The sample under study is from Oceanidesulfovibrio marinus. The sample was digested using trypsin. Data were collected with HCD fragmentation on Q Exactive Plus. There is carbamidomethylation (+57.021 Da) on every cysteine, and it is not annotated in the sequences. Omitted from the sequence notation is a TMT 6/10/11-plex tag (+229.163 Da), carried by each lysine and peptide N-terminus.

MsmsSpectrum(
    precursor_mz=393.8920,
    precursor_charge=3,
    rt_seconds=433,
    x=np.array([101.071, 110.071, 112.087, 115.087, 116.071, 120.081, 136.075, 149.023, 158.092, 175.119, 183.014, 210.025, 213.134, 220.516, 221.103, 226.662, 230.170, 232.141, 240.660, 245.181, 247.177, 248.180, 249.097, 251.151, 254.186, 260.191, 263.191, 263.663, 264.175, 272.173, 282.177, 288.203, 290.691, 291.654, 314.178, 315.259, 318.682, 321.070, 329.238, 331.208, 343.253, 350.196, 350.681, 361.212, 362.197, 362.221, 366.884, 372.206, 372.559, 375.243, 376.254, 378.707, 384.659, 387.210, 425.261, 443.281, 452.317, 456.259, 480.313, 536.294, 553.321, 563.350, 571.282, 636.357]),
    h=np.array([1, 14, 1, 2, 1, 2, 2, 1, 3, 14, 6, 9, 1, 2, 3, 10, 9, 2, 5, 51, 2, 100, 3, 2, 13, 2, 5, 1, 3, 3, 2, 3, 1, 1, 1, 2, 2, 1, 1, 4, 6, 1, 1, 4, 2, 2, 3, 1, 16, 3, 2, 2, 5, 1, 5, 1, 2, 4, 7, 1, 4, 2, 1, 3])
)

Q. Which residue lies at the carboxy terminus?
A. Arginine, R.

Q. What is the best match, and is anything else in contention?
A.
#1 LHM(+15.99)QHIR [confident]

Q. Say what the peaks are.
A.
immonium Q 101.071
immonium H 110.071
immonium R-17 112.087
y1-17 158.092
y1 175.119
y3^2 213.134
intact tag 230.170
b2^2 240.660
y2 288.203
b3^2 314.178
a1 315.259
y5-64^2 318.682
b1 343.253
y5^2 350.681
parent-64^3 372.559
y3 425.261
a2 452.317
b2 480.313
y4-17 536.294
y4 553.321
b3-64 563.350
y5-64 636.357

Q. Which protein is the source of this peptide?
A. Adenylyl-sulfate reductase subunit alpha (DQK91_00230, A0A6P1ZPA3), residues 606 to 612.